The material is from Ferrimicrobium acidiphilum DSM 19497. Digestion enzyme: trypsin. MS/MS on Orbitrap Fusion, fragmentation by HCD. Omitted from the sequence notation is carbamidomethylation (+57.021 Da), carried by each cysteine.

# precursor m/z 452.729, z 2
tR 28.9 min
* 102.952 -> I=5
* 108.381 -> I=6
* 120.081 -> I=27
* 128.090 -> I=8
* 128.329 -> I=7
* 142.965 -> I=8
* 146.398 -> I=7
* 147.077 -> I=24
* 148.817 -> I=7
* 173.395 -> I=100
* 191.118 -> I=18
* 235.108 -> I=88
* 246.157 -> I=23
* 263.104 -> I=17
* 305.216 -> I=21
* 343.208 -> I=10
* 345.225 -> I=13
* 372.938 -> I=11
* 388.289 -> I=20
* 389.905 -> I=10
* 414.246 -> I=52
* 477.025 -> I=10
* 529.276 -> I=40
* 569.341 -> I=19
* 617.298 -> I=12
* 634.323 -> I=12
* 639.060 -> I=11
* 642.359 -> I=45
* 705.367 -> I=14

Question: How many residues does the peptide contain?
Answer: Residues: 8.

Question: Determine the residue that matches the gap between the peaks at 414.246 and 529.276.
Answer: The step is 115.030; aspartate (D) has residue mass 115.027 and matches it.

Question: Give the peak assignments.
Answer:
246.157  y2 +AR
343.208  y3 +P
414.246  y4 +A
529.276  y5 +D
642.359  y6 +L
263.104  b2 +DF
235.108  a2
120.081  imm F

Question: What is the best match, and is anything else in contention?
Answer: DFLDAPAR
Match confidence: 0.99
Other contenders: n/a

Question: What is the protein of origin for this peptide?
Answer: Anion-transporting ATPase (FEAC_18510, A0A0D8FVU0), residues 159 to 166.

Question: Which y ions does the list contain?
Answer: y2, y3, y4, y5 and y6.

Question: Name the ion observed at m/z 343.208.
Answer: The peak at m/z 343.208 is y3: the last 3 residues (PAR), charge 1+.

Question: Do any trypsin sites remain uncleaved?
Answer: No missed sites.